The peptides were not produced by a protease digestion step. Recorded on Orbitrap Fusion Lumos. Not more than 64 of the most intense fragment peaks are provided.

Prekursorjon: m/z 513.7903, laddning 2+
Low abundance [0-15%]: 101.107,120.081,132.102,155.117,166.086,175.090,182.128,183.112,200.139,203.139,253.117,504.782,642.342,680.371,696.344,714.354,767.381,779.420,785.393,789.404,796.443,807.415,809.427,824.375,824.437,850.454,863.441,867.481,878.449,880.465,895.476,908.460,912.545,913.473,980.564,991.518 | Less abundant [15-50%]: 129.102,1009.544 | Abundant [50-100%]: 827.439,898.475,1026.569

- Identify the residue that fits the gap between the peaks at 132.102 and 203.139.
  The separation is 71.037, consistent with alanine (A) at residue mass 71.037.

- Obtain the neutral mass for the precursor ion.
  That works out to 1025.566 Da: (m/z − 1.00728) × 2.

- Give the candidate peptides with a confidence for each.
  1. KAFGRYTAL	very high, 99%

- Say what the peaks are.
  [(132.102, "y1"), (203.139, "y2"), (680.371, "y6"), (827.439, "y7"), (898.475, "y8"), (200.139, "b2"), (824.437, "b7"), (895.476, "b8"), (809.427, "y7-H2O"), (880.465, "y8-H2O"), (182.128, "b2-H2O"), (183.112, "b2-NH3"), (807.415, "b7-NH3"), (878.449, "b8-NH3"), (101.107, "a1"), (796.443, "a7"), (867.481, "a8"), (504.782, "prec-H2O²⁺"), (1026.569, "prec"), (120.081, "F immonium")]

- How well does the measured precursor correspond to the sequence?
  The theoretical value, m/z 513.7902, yields a relative error of +0.2 ppm.

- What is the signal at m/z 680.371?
  What appears at m/z 680.371 is y6, namely the last 6 residues (GRYTAL), charge 1+.

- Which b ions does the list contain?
  b2, b7 and b8.

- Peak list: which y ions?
  y1, y2, y6, y7 and y8.